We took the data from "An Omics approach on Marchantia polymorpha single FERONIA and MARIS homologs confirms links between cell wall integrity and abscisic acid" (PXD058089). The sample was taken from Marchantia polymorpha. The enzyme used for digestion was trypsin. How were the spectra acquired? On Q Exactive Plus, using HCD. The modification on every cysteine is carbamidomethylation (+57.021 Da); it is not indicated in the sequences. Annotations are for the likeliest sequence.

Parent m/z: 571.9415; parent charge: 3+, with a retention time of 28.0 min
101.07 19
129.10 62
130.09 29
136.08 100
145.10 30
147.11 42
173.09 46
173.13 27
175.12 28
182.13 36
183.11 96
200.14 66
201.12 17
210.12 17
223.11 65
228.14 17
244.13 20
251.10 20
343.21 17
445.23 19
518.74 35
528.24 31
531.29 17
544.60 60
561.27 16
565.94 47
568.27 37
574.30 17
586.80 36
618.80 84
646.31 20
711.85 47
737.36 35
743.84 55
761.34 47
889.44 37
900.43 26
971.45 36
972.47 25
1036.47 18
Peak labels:
  101.07 a1
  129.10 y1-H2O
  130.09 y1-NH3
  136.08 Y immonium
  147.11 y1
  173.13 int(TV-CO)
  183.11 int(TV-H2O)
  200.14 a2
  201.12 int(TV)
  210.12 b2-H2O
  223.11 int(SY-CO)
  228.14 b2
  244.13 int(KD)
  251.10 int(SY)
  445.23 y8^2
  518.74 y9^2
  531.29 y5
  561.27 b5-H2O
  565.94 parent-H2O^3
  568.27 y10^2
  586.80 y11-CH4SO^2
  618.80 y11^2
  646.31 y6
  711.85 y13-CH4SO^2
  743.84 y13^2
  761.34 y7
  889.44 y8
  972.47 y9-CH4SO
  1036.47 y9
Best hit: QVSYTVM(ox)KDDNGNVK
Certainty: confident
Other possibilities: none
Calculated monoisotopic mass: 1712.8039 Da
Error: -0.7 ppm
Bond coverage: 9 of 14
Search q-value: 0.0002
From protein: Uncharacterized protein (AXG93_1616s1000, A0A176WR98)
Protein positions: 160-174
Organism: Marchantia polymorpha
Order taken from the database: Q1-V2, S3-Y4, N11-V14